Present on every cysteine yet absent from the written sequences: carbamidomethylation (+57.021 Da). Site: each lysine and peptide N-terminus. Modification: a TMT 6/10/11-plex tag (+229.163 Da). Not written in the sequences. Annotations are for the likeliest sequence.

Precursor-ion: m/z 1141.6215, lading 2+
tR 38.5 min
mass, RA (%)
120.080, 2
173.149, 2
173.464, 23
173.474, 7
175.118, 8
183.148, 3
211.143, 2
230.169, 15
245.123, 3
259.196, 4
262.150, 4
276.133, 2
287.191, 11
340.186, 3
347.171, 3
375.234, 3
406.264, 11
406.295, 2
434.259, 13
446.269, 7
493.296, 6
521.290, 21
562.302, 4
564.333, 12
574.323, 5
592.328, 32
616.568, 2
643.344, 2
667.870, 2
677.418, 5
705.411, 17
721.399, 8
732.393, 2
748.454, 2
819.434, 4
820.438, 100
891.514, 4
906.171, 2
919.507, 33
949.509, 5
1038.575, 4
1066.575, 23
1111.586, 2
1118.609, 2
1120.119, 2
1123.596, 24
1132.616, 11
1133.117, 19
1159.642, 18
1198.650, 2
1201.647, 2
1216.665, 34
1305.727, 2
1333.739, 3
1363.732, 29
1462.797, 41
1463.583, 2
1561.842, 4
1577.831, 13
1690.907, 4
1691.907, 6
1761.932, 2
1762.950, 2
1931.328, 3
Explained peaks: 120.080 -> imm(F), 175.118 -> y1, 183.148 -> internal-PL-CO, 211.143 -> internal-PL, 230.169 -> tag ion, 245.123 -> y2-NH3, 259.196 -> a1, 262.150 -> y2, 276.133 -> internal-FQ, 287.191 -> b1, 340.186 -> internal-PLE, 347.171 -> internal-FQA, 375.234 -> y3, 406.264 -> a2, 434.259 -> b2, 446.269 -> y4, 493.296 -> a3, 521.290 -> b3, 564.333 -> a4, 574.323 -> y5, 592.328 -> b4, 677.418 -> a5, 705.411 -> b5, 721.399 -> y6, 820.438 -> b6, 891.514 -> a7, 919.507 -> b7, 949.509 -> y8, 1038.575 -> a8, 1066.575 -> b8, 1123.596 -> b9, 1132.616 -> prec-H2O++, 1133.117 -> prec-H2O++ iso1, 1159.642 -> y10, 1198.650 -> y11-H2O, 1216.665 -> y11, 1333.739 -> b11, 1363.732 -> y12, 1561.842 -> b13, 1577.831 -> y14, 1690.907 -> y15, 1691.907 -> y15 iso1
Best hit: GFSALDVFGPLEVFQALSR (0.99)
Theoretical neutral mass: 2281.2310 Da
Error: -1.1 ppm
Protein: Putative thij/pfpi family protein (CTHT_0002180, G0RZ96)
Position in protein: 68-86
Species: Chaetomium thermophilum
Neutral mass: 2281.228 Da

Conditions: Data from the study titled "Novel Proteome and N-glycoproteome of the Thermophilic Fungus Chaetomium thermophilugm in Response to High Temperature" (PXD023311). Sample source (organism): Thermochaetoides thermophila. The proteins underwent trypsin digestion. Recorded with HCD fragmentation (instrument: Q Exactive Plus).